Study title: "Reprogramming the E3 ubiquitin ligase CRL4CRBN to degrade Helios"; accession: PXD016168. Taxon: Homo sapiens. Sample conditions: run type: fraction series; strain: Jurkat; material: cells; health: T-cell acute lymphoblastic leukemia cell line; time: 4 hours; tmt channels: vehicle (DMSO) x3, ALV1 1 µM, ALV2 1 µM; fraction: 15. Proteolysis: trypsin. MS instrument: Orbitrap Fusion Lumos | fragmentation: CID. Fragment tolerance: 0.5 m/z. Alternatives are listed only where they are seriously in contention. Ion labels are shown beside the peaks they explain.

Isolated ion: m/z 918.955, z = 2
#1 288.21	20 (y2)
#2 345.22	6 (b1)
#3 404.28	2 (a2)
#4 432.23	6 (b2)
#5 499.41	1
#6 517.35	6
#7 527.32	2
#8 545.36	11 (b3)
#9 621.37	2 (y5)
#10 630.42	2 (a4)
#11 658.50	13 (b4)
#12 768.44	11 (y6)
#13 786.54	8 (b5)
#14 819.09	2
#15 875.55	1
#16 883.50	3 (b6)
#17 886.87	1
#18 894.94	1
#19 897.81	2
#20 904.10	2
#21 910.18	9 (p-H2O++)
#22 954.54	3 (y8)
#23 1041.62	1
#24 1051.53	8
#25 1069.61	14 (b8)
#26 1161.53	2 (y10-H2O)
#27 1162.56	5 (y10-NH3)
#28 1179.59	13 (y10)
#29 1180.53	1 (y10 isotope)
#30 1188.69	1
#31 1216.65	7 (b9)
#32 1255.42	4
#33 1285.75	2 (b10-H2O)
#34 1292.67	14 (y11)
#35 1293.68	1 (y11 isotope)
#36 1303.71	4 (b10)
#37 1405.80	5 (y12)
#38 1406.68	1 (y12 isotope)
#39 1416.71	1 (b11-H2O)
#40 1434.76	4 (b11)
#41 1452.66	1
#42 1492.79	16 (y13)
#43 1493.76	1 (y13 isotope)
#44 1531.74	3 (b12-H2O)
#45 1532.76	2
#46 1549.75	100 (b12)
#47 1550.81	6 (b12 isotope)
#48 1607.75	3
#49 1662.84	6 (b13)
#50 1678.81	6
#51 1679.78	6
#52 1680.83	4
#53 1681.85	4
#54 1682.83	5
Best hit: (+229.16)-DSLLQD(-18.01)GEFSMDLR
Certainty: 0.90
Lower-ranked matches: none
PTMs: a TMT 6/10/11-plex tag on the N-terminus and dehydration on D6 | Calculated monoisotopic mass: 1835.8927 Da | Share of listed intensity explained: 83% | Bonds covered: 12 of 13 | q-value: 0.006 | Precursor neutral mass: 1835.895 Da | Residues whose order the peaks leave open: G7-E8